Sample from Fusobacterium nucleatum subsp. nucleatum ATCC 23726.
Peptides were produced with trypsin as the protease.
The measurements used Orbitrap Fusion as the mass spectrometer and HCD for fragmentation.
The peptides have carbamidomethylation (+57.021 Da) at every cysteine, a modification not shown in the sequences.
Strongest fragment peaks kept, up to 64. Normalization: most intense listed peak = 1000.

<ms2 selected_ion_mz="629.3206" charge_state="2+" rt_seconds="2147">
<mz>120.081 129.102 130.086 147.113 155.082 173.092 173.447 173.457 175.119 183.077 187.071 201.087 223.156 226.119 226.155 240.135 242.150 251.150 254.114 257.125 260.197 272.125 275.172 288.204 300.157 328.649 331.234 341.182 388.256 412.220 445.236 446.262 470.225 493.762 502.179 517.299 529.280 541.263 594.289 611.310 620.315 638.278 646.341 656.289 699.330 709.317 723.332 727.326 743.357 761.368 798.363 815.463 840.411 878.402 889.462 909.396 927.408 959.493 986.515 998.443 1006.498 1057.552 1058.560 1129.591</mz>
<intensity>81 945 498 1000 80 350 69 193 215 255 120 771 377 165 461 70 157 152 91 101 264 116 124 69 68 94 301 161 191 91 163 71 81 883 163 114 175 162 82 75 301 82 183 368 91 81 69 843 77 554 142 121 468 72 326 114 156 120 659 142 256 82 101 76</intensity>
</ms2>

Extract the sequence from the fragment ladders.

Precursor neutral mass is 1256.627 Da (m/z 629.3206, charge state 2+).

y ions read from the C-terminal end; the starting point is water plus a proton (19.018):
y1 147.113: +128.095 = K
y2 260.197: +113.084 = L/I
y3 331.234: +71.037 = A
y4 446.262: +115.028 = possibly D
y5 517.299: +71.037 = A
y6 646.341: +129.042 = E
y7 761.368: +115.027 = D
y8 889.462: +128.094 = K
y9 986.515: +97.053 = P
y10 1057.552: +71.037 = A
MH+ - last y ion: 200.08 = a gap that could be A + E

b ladder as read from the N-terminus, with a proton (1.007) as the base:
b2 201.087: +200.080 = a gap that could be A + E
b3 272.125: +71.038 = A
b? 927.408: +655.283 = a gap that this step does not resolve
b? 998.443: +71.035 = A
From the last b ion to the whole peptide (MH+, less water): 241.18 = a gap that could be K + L/I

Sequence with mass gaps: [200.080]APKDEA[115.028]ALK. L = Leu or Ile.

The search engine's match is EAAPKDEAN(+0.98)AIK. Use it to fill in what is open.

The gap of 200.080 is EA, calculated 200.080.
The gap of 115.028 is N(+0.98), calculated 115.027.
The peptide's calculated mass is 1256.625 Da.

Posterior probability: 99%
Peak assignments: 129.102 [y1-18], 130.086 [y1-17], 147.113 [y1], 173.092 [a2], 183.077 [b2-18], 187.071 [int(AN(+0.98))], 201.087 [b2], 226.155 [int(PK)], 240.135 [int(AAP)], 254.114 [b3-18], 260.197 [y2], 272.125 [b3], 300.157 [int(N(+0.98)AI)], 331.234 [y3], 341.182 [int(PKD)], 412.220 [int(APKD)], 445.236 [y8^2], 446.262 [y4], 470.225 [int(PKDE)], 493.762 [y9^2], 517.299 [y5], 529.280 [y10^2], 541.263 [int(PKDEA)], 594.289 [b6-18], 620.315 [prec-18^2], 646.341 [y6], 656.289 [int(PKDEAN(+0.98))], 723.332 [b7-18], 743.357 [y7-18], 761.368 [y7], 889.462 [y8], 909.396 [b9-18], 927.408 [b9], 986.515 [y9], 998.443 [b10], 1057.552 [y10], 1058.560 [y10 iso1]